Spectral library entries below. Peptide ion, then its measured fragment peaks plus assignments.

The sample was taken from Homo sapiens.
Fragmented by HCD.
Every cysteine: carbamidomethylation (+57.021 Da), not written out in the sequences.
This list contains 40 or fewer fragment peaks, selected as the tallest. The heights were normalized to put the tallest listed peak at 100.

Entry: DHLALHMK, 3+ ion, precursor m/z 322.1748
110.072, 100.0% <immonium H>
110.079, 4.6%
129.103, 10.6% <y1-18>
130.087, 18.6% <y1-17>
136.088, 5.6%
147.114, 23.4% <y1>
157.134, 6.4%
166.062, 4.5%
190.061, 3.7%
193.110, 10.4%
208.111, 19.7% <y3^2>
223.156, 6.3% <int. HL-28>
225.100, 16.5% <a2>
235.084, 19.3% <b2-18>
236.068, 8.8%
251.152, 22.3% <int. HL>
253.095, 74.4% <b2>
260.144, 5.3% <y2-18>
269.108, 35.4% <int. HM>
278.154, 32.3% <y2>
283.831, 6.5% <y7^3>
287.119, 6.0%
300.170, 5.0% <y5^2>
304.180, 5.7%
316.503, 6.7%
316.833, 4.9%
348.168, 5.7% <b3-18>
350.185, 5.1%
351.639, 4.8%
366.179, 46.8% <b3>
415.213, 29.0% <y3>
419.205, 6.0% <b4-18>
435.278, 5.6%
437.217, 34.2% <b4>
486.390, 5.2%
504.836, 5.0%
508.442, 4.8%
528.298, 9.6% <y4>
550.301, 18.0% <b5>
599.335, 18.3% <y5>
Chance of being right: 99%

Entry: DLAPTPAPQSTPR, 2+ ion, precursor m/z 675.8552
120.081, 12.7%
127.087, 6.8%
129.103, 10.6%
130.086, 5.1%
141.103, 14.0% <int. AP-28>
147.113, 8.7%
169.098, 14.9% <int. AP>
171.113, 25.4% <int. PT-28>
175.119, 15.9% <y1>
181.098, 7.3% <int. PT-18>
199.108, 17.8% <int. PT>
201.124, 73.4% <a2>
213.087, 5.9%
226.119, 9.9% <int. PQ>
229.119, 49.4% <b2>
252.135, 5.2% <int. APT-18>
258.145, 7.2%
262.119, 6.4%
270.145, 8.1% <int. APT>
272.171, 6.2% <y2>
300.155, 7.6% <b3>
326.171, 5.2%
334.672, 5.3% <y6-17^2>
343.185, 60.3% <y6^2>
347.193, 5.5%
427.230, 15.2% <y8^2>
460.253, 10.8% <y4>
588.311, 6.9% <y5>
668.338, 6.3% <y6-17>
672.357, 11.4%
685.363, 65.8% <y6>
756.400, 15.3% <y7>
809.429, 6.1%
853.453, 100.0% <y8>
910.474, 5.8%
954.501, 13.4% <y9>
1007.527, 8.8%
1033.547, 7.0% <y10-18>
1051.554, 58.0% <y10>
1122.593, 5.8% <y11>
Chance of being right: 99%